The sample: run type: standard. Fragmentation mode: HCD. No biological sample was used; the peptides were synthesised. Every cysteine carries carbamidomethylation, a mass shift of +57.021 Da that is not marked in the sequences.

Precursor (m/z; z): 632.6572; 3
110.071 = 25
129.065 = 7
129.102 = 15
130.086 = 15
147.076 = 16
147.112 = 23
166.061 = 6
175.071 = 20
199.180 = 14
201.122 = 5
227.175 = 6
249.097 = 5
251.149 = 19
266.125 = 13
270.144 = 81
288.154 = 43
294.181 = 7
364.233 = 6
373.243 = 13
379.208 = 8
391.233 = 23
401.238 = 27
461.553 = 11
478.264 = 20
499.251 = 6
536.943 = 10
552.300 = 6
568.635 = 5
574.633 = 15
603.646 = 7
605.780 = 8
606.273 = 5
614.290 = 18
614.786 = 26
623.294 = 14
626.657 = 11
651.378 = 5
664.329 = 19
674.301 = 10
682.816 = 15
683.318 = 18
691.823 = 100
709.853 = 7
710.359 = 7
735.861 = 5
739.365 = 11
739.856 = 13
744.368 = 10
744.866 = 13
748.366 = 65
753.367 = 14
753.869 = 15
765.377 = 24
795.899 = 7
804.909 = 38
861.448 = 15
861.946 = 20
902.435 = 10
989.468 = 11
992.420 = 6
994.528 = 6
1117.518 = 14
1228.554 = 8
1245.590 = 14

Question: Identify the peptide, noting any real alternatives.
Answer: {"SSLIIHQQSHTGESPFK": "high"}

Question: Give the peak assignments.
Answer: 147.11 [y_1 +K], 294.18 [y_2 +F], 391.23 [y_3 +P], 478.26 [y_4 +S], 664.33 [y_6 +GE], 765.38 [y_7 +T], 902.44 [y_8 +H], 989.47 [y_9 +S], 1117.52 [y_10 +Q], 1245.59 [y_11 +Q], 623.29 [y_11++], 691.82 [y_12++ +H], 748.37 [y_13++ +I], 804.91 [y_14++ +I], 536.94 [y_14+++], 861.45 [y_15++ +L], 574.63 [y_15+++], 603.65 [y_16+++ +S], 175.07 [b_2 +SS], 288.15 [b_3 +L], 401.24 [b_4 +I], 651.38 [b_6 +IH], 994.53 [b_9 +QQS], 709.85 [b_13++], 753.37 [b_14++ +S], 129.10 [y_1-H2O], 130.09 [y_1-NH3], 1228.55 [y_11-NH3], 614.29 [y_11-H2O++], 614.79 [y_11-NH3++], 682.82 [y_12-H2O++], 739.37 [y_13-H2O++], 739.86 [y_13-NH3++], 795.90 [y_14-H2O++], 270.14 [b_3-H2O], 744.37 [b_14-H2O++], 147.08 [a_2], 373.24 [a_4], 626.66 [p-H2O+++], 199.18 [LI-CO internal], 201.12 [SL internal], 227.18 [LI internal], 251.15 [IH internal], 266.13 [HQ internal], 364.23 [IIH internal], 379.21 [IHQ internal], 110.07 [Imm-H], 683.32 [y_12-H2O++ iso1], 710.36 [b_13++ iso1], 744.87 [b_14-H2O++ iso1], 753.87 [b_14++ iso1], 861.95 [y_15++ iso1]